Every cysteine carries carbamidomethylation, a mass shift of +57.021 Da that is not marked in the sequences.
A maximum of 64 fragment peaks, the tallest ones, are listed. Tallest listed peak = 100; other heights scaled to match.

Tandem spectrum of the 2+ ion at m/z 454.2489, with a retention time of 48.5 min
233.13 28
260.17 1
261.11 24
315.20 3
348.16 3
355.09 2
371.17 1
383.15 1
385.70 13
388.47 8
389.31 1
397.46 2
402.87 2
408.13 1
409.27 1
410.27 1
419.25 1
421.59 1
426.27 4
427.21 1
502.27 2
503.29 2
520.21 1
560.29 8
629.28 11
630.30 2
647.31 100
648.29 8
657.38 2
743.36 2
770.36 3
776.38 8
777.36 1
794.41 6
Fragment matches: y5 560.29; y6 +S 647.31; y7 +F 794.41; b2 +LF 261.11; b3 +S 348.16; b6 +GDQ 648.29; y6-H2O 629.28; y6-H2O²⁺ 315.20; y7-H2O 776.38; a2 233.13
Top hit: LFSGDQLK (0.99)
Modified residues: none
Calculated monoisotopic mass: 906.4811 Da
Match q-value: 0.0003
Protein's organism: Mesomycoplasma hyopneumoniae
Measured neutral mass: 906.483 Da

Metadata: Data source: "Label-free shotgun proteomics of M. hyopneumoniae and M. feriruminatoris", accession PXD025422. Species in the dataset: Mesomycoplasma hyopneumoniae 232 and Mycoplasma feriruminatoris. Recorded for this sample: strain: 232; material: cells; medium: Hayflick medium without glucose with 0.5% sodium pyruvate; time: 48 h growth. Proteins were digested with trypsin. How were the spectra acquired? On LTQ Orbitrap Velos, using CID. Expect fragment mass errors of up to 0.5 m/z.